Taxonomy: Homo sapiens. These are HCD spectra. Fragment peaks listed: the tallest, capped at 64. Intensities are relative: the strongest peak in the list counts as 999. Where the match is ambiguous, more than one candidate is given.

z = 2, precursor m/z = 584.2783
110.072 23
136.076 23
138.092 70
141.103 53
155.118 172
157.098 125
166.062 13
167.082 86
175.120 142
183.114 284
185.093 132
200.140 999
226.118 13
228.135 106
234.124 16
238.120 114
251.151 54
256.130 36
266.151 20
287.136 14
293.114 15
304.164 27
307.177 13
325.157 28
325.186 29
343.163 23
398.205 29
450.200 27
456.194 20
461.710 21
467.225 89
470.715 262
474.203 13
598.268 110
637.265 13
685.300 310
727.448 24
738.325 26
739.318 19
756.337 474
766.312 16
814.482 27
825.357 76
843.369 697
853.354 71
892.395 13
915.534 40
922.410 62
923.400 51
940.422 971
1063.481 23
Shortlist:
  NLPSASMYER (high)
Modified residues: none; Formula: C49H78N14O17S; Calculated monoisotopic mass: 1166.5390 Da; Precursor mass error: +2.6 ppm; Protein: Peptidylprolyl isomerase domain and WD repeat-containing protein 1 (PPWD1, Q96BP3); Organism: Homo sapiens; Observed mass: 1166.542 Da
Peak assignments: Y immonium (136.076) | internal PS-CO (157.098) | internal PS-H2O (167.082) | y1 (175.120) | internal PS (185.093) | a2 (200.140) | b2 (228.135) | internal PSA-H2O (238.120) | internal PSA (256.130) | y2-NH3 (287.136) | internal YE (293.114) | y2 (304.164) | b3-H2O (307.177) | b3 (325.186) | internal PSAS (343.163) | y3-NH3 (450.200) | y8-H2O^2 (461.710) | y3 (467.225) | y8^2 (470.715) | internal PSASM (474.203) | y4 (598.268) | internal PSASMY (637.265) | y5 (685.300) | y6-H2O (738.325) | y6 (756.337) | y7-H2O (825.357) | y7 (843.369) | y8-H2O (922.410) | y8-NH3 (923.400) | y8 (940.422)